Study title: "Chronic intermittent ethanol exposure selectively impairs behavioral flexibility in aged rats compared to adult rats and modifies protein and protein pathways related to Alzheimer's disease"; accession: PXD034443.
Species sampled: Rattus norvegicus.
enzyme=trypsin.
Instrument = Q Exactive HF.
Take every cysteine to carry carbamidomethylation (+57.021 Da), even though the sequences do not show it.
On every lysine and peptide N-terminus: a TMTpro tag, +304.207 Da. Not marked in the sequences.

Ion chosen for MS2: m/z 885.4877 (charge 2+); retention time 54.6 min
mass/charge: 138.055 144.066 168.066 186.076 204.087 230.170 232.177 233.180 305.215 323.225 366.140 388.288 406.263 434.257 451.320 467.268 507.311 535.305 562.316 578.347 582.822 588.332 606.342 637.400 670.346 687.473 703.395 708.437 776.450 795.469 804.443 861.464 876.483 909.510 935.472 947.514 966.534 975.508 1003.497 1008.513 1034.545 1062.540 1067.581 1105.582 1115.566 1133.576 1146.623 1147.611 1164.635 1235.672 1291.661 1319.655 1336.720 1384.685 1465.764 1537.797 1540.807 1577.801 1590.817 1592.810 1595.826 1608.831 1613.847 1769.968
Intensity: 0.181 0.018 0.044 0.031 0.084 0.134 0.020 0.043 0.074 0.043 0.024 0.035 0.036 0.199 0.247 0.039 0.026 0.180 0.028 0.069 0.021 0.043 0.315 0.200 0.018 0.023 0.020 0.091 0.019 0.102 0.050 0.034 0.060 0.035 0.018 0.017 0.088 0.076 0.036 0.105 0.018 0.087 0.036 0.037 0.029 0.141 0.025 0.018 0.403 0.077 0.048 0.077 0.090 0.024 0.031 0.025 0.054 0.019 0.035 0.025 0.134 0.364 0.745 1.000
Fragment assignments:
| m/z | ion |
|---|---|
| 305.215 | tag ion |
| 406.263 | a1 |
| 434.257 | b1 |
| 451.320 | y1 |
| 507.311 | a2 |
| 535.305 | b2 |
| 578.347 | a3 |
| 582.822 | y8++ |
| 588.332 | b3-H2O |
| 606.342 | b3 |
| 637.400 | y2 |
| 703.395 | b4 |
| 708.437 | y3 |
| 776.450 | a5 |
| 795.469 | y4 |
| 804.443 | b5 |
| 861.464 | b6 |
| 876.483 | p-H2O++ |
| 909.510 | y5 |
| 947.514 | a7 |
| 966.534 | y6 |
| 975.508 | b7 |
| 1034.545 | a8 |
| 1062.540 | b8 |
| 1067.581 | y7 |
| 1105.582 | a9 |
| 1115.566 | b9-H2O |
| 1133.576 | b9 |
| 1146.623 | y8-H2O |
| 1147.611 | y8-NH3 |
| 1164.635 | y8 |
| 1235.672 | y9 |
| 1291.661 | a10 |
| 1319.655 | b10 |
| 1336.720 | y10 |
| 1769.968 | p |
Matches:
1. ETAPTGNSAWK - 99%
Chemical formula: C66[13C]14H126N16[15N]4O24; Calculated mass: 1768.9605 Da; Bond coverage: 10 of 10; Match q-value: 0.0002; Protein: CRACD like (Cracdl, A0A8I6AQQ3); Stretches of unproven order: none